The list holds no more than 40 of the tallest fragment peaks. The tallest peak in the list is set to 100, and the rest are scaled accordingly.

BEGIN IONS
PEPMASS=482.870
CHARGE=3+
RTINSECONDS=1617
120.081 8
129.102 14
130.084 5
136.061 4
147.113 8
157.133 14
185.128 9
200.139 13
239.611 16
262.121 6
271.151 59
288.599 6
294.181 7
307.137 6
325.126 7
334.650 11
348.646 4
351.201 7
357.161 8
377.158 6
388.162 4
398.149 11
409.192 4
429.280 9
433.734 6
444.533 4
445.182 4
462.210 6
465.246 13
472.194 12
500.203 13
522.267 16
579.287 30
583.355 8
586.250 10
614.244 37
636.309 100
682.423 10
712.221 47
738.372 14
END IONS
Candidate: RNS[+79.9663]C[+57.0215]NVGGGGGGFK
Confidence: high
Chemical formula: C54H88N21O22PS
Share of listed intensity explained: 65%
Bonds covered: 9 of 13
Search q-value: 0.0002
Source protein: 7SK snRNA methylphosphate capping enzyme (MEPCE, Q7L2J0)
Residues: 150-163
Organism: Homo sapiens
Precursor neutral mass: 1445.588 Da
Order taken from the database: R1-N2, S3-N5
Peak labels: 147.113 y1 +K | 294.181 y2 +F | 351.201 y3 +G | 465.246 y5 +GG | 522.267 y6 +G | 579.287 y7 +G | 636.309 y8 +G | 271.151 b2 +RN | 712.221 b5 +S[+79.9663]C[+57.0215]N | 129.102 y1-H2O | 130.084 y1-NH3 | 500.203 b4-H3PO4 | 614.244 b5-H3PO4 | 357.161 b6-H3PO4++ | 120.081 immonium F

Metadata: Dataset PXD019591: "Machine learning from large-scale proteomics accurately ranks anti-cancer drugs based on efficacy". Source organism: Homo sapiens. Conditions of this sample: material: cancer cell line. Digested with trypsin. Data were collected on Q Exactive Plus.